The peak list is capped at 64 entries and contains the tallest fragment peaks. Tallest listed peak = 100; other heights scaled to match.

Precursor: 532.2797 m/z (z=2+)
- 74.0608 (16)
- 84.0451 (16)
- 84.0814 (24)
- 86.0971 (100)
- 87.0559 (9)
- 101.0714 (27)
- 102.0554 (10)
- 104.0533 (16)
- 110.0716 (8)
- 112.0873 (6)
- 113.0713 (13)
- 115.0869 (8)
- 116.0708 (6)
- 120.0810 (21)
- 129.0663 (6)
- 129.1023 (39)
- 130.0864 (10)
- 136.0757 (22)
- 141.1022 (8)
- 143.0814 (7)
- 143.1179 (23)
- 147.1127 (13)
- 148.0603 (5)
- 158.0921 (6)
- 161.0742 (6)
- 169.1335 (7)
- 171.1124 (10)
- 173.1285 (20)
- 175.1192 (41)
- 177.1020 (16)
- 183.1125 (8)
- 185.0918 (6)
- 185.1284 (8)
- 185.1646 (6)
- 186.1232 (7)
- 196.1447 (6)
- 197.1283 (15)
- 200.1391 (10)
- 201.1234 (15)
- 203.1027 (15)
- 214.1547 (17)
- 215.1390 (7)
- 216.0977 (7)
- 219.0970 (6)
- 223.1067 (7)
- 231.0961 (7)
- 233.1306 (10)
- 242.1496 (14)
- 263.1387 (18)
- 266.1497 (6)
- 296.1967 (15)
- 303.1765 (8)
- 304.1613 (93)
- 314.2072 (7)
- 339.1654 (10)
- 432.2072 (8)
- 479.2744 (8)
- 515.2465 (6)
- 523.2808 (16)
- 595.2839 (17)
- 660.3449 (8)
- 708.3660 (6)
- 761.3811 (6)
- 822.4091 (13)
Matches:
1. QLNIYEQR | 98%
Modified residues: none; Chemical formula: C46H74N14O15; Theoretical neutral mass: 1062.5458 Da; Intensity explained: 35%; Bond coverage: 5 of 7; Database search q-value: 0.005; Measured neutral mass: 1062.545 Da
Peak labels:
175.12 y1 +R
303.18 y2 +Q
595.28 y4 +YE
708.37 y5 +I
822.41 y6 +N
242.15 b2 +QL
761.38 b6
158.09 y1-NH3
339.17 b3-NH3
101.07 a1
214.15 a2
84.05 Imm-E-H2O
86.10 Imm-L/I
87.06 Imm-N
102.06 Imm-E
112.09 Imm-R-NH3
136.08 Imm-Y

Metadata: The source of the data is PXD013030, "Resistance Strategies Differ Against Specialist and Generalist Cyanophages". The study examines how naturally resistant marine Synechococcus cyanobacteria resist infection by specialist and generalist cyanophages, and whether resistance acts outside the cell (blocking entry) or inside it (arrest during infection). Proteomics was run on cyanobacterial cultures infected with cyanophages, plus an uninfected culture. Proteolytic enzyme: trypsin. MS/MS on Q Exactive, fragmentation by HCD.